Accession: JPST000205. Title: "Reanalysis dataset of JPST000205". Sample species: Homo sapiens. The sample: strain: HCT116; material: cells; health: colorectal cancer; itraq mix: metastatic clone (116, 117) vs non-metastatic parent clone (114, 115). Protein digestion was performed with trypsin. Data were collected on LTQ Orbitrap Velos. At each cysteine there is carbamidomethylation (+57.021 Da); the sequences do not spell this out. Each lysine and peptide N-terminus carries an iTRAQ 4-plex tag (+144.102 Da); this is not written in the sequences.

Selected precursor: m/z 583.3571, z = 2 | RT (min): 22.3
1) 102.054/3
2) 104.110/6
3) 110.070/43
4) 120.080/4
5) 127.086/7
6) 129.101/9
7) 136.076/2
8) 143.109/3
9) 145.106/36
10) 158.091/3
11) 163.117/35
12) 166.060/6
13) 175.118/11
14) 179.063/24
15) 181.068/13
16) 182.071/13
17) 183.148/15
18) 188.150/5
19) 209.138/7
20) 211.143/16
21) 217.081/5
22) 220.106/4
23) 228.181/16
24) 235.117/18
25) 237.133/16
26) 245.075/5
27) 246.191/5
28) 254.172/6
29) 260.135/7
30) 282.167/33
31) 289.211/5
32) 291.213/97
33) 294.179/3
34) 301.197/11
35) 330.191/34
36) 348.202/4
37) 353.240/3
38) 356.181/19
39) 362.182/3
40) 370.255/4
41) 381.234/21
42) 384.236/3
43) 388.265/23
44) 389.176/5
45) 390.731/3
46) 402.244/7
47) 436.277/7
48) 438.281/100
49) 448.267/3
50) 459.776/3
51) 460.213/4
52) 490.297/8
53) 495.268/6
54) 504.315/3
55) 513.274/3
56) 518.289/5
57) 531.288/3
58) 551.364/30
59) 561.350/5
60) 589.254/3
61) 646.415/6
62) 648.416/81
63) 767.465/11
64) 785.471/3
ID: HVHPLFK (confidence 98%)
Mods: only the fixed ones | Elemental formula: C51[13C]6H88N14[15N]2O10 | Calculated monoisotopic mass: 1164.7011 Da | Explained intensity: 57% | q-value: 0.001 | From protein: General transcription and DNA repair factor IIH helicase/translocase subunit XPB (ERCC3, P19447) | Organism: Homo sapiens | Order taken from the database: none
Peak assignments:
ion	m/z
y1	291.213
y2	438.281
y3	551.364
y4	648.416
y5	785.471
b1	282.167
b2	381.234
b3	518.289
a1	254.172
a2	353.240
a3	490.297
internal-PL-CO	183.148
internal-VH-CO	209.138
internal-PL	211.143
internal-HP	235.117
internal-VH	237.133
internal-HPL	348.202
internal-HPLF	495.268
imm(H)	110.070
imm(F)	120.080